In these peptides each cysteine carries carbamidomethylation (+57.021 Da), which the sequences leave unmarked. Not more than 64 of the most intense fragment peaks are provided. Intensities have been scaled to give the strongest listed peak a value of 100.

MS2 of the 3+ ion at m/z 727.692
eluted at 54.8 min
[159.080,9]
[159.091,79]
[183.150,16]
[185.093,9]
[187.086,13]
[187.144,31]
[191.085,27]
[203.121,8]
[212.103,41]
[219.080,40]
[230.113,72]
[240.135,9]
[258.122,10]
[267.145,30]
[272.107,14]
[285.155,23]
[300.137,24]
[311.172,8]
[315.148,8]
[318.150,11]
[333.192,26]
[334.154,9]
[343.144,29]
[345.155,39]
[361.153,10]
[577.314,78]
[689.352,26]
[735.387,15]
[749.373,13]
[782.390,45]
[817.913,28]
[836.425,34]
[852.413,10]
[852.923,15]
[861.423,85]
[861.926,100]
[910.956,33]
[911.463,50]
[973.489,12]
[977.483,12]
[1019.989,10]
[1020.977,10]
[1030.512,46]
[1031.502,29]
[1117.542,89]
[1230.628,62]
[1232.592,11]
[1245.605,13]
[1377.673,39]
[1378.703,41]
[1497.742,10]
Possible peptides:
#1 AASMVSAWFLSGHTGTPFWK, 0.99
Modifications: none; Chemical formula: C103H145N25O26S; Theoretical neutral mass: 2180.0513 Da; Matched intensity: 76%; Bond coverage: 15 of 19; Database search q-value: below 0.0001; Species: Nezara viridula; Residues the ladder does not order: G15-T16, P17-F18, W19-K20
Fragment matches: {"y15^2+i": 861.926, "y10": 1117.542, "y15^2": 861.423, "Imm-W": 159.091, "y4": 577.314, "b3": 230.113, "y11": 1230.628, "y16^2+i": 911.463, "y9": 1030.512, "y13^2": 782.390, "b3-18": 212.103, "internal-SM": 219.080, "internal-SAW": 345.155, "y7": 836.425, "y16^2": 910.956, "b4-18": 343.144, "y14^2": 817.913, "internal-SM-28": 191.085, "y2": 333.192, "y12^2": 689.352, "internal-SMV-18": 300.137, "y15-17^2": 852.923, "y6": 735.387, "y8": 973.489, "internal-SMV": 318.150, "y15-18^2": 852.413, "b4": 361.153, "y18^2": 1019.989, "internal-AW": 258.122, "internal-WF": 334.154}

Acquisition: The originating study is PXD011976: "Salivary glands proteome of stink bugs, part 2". Taxon: Nezara viridula. Recorded for this sample: material: salivary glands; sex and stage: mature female; extract: soluble protein extract, trypsin digest. The sample was digested using trypsin. Data were collected on Q Exactive Plus.